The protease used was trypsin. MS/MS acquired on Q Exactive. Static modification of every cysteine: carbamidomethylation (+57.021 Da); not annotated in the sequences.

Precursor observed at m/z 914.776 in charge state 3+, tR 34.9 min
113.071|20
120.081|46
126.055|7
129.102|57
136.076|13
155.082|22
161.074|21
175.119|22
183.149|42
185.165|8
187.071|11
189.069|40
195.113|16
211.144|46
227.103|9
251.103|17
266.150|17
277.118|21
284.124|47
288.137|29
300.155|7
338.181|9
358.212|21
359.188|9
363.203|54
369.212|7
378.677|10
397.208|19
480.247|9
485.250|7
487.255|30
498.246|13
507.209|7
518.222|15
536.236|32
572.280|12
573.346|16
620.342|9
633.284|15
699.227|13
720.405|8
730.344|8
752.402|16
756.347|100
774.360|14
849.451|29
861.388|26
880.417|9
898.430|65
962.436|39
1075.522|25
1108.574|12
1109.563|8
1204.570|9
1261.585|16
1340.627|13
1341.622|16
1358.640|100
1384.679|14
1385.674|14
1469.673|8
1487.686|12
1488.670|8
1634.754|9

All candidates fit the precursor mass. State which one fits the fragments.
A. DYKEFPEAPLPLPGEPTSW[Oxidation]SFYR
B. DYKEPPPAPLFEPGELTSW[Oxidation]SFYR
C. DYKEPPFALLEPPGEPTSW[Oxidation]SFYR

B, DYKEPPPAPLFEPGELTSW[Oxidation]SFYR.

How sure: highly likely, 90%
Fragment assignments:
120.081  immonium F
136.076  immonium Y
155.082  internal PG
175.119  y1
183.149  internal PL-CO
187.071  internal GE
195.113  internal PP
211.144  internal PL
227.103  internal EP
251.103  a2
266.150  internal PPA
277.118  internal FE
284.124  internal EPG
300.155  internal GEL
338.181  y2
358.212  internal PLF
363.203  internal PPPA
378.677  y5-H2O^2+
397.208  internal PGEL
485.250  y3
487.255  internal PLFE
498.246  b9^2+
518.222  b4-H2O
536.236  b4
572.280  y4
633.284  b5
730.344  b6
756.347  y5-H2O
774.360  y5
861.388  y6
880.417  b8-H2O
898.430  b8
962.436  y7
1075.522  y8
1108.574  b10
1204.570  y9
1261.585  y10
1340.627  y11-H2O
1341.622  y11-NH3
1358.640  y11
1384.679  b12
1385.674  b12 13C
1469.673  y12-H2O
1487.686  y12
1634.754  y13